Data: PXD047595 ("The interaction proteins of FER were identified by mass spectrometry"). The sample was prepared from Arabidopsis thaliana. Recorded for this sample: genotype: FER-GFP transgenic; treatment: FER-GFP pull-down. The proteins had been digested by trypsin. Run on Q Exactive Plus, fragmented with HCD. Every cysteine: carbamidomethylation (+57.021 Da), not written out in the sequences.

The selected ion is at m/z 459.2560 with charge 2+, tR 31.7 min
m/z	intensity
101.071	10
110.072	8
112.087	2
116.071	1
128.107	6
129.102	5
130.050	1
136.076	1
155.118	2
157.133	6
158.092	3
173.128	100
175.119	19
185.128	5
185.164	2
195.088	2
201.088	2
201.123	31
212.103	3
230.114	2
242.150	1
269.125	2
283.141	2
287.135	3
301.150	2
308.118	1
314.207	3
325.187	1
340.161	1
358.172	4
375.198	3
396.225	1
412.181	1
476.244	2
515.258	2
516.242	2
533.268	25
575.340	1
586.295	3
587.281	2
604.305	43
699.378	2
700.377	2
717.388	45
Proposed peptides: {"TVIAGTAER": "firm"}
Modified residues: none | Monoisotopic mass: 916.4978 Da | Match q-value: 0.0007 | Precursor neutral mass: 916.497 Da | Termini: one end was not made by the enzyme
Explained peaks:
175.119 → y1 +R
375.198 → y3 +AE
476.244 → y4 +T
533.268 → y5 +G
604.305 → y6 +A
717.388 → y7 +I
201.123 → b2 +TV
314.207 → b3 +I
158.092 → y1-NH3
287.135 → y2-NH3
358.172 → y3-NH3
230.114 → y4-NH3^2+
515.258 → y5-H2O
516.242 → y5-NH3
586.295 → y6-H2O
587.281 → y6-NH3
699.378 → y7-H2O
173.128 → a2
157.133 → internal IA-CO
185.128 → internal IA
201.088 → internal AE
242.150 → internal IAG
301.150 → internal AGTA
112.087 → Imm-R-NH3